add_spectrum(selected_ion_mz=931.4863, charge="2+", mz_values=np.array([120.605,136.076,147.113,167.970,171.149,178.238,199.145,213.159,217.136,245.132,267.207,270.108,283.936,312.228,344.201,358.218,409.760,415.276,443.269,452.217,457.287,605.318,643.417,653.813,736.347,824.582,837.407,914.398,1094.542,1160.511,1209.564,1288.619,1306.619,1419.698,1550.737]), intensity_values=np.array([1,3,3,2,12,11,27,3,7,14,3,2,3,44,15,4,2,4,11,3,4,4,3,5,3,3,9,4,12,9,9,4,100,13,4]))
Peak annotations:
147.113 → y1
605.318 → y5
736.347 → y6
837.407 → y7
1094.542 → y10
1209.564 → y11
1306.619 → y12
653.813 → y12^2+
1419.698 → y13
1550.737 → y14
199.145 → b2
312.228 → b3
443.269 → b4
1288.619 → y12-H2O
171.149 → a2
415.276 → a4
213.159 → int. VL
217.136 → int. LM-CO
245.132 → int. LM
270.108 → int. PDG
344.201 → int. VLM
358.218 → int. LML
457.287 → int. VLML
Assignment: VVLMLPDGSLTMTELDK (confident)
Mods: none
Molecular formula: C81H140N18O27S2
Error: +0.2 ppm
Intensity explained: 87%
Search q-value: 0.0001
Residues whose order the peaks leave open: G8-L10, T13-D16

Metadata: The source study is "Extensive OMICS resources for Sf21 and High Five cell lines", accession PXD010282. The study covers Spodoptera frugiperda and Trichoplusia ni. Conditions of this sample: strain: High Five; material: cells; extract: tryptic peptides, high pH reversed-phase prefractionated; method: MaxQuant Andromeda peak list, HCD FTMS. Proteolysis: trypsin. Where isotope peaks gave a fragment's charge, it was converted to its singly charged m/z.